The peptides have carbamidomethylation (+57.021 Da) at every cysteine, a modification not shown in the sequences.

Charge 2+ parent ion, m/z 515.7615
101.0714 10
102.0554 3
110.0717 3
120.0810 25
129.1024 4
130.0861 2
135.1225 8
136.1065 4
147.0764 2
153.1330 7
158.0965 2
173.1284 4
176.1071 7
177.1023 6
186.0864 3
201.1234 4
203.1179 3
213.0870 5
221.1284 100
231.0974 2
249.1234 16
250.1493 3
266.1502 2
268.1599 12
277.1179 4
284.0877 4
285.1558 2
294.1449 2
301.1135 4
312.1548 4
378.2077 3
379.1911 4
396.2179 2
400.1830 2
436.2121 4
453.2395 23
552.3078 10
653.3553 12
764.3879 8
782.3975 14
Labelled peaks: 101.0714 (imm Q); 102.0554 (imm E); 120.0810 (imm F); 135.1225 (y1-H2O); 136.1065 (y1-NH3); 153.1330 (y1); 173.1284 (internal TV-CO); 186.0864 (internal GQ); 201.1234 (internal TV); 213.0870 (internal ET-H2O); 221.1284 (a2); 231.0974 (internal ET); 249.1234 (b2); 250.1493 (y2-H2O); 268.1599 (y2); 277.1179 (internal FE); 285.1558 (internal VGQ); 301.1135 (internal GQD); 378.2077 (y3-H2O); 379.1911 (y3-NH3); 396.2179 (y3); 400.1830 (internal VGQD); 436.2121 (y4-NH3); 453.2395 (y4); 552.3078 (y5); 653.3553 (y6); 764.3879 (y7-H2O); 782.3975 (y7)
Likeliest peptide: TFETVGQDK(+6.02) (99%)
Modified residues: a heavy SILAC label on K9 | Theoretical neutral mass: 1029.5074 Da | Precursor mass error: +1.0 ppm | Matched intensity: 88% | Backbone bonds with an ion: 7 of 8 | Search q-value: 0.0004 | Protein's organism: Mus musculus

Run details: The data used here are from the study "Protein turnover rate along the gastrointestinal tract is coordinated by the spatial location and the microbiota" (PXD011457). In terms of species, the sample is from Mus musculus. Epithelial cells were lysed in boiling SDS buffer, digested with LysC by FASP and fractionated by SAX into pH fractions. Mucus samples were prepared by FASP with guanidinium chloride. Analysis was by nanoLC-MS/MS on a Q Exactive. Sample conditions: treatment: germ-free. Fragmented by HCD.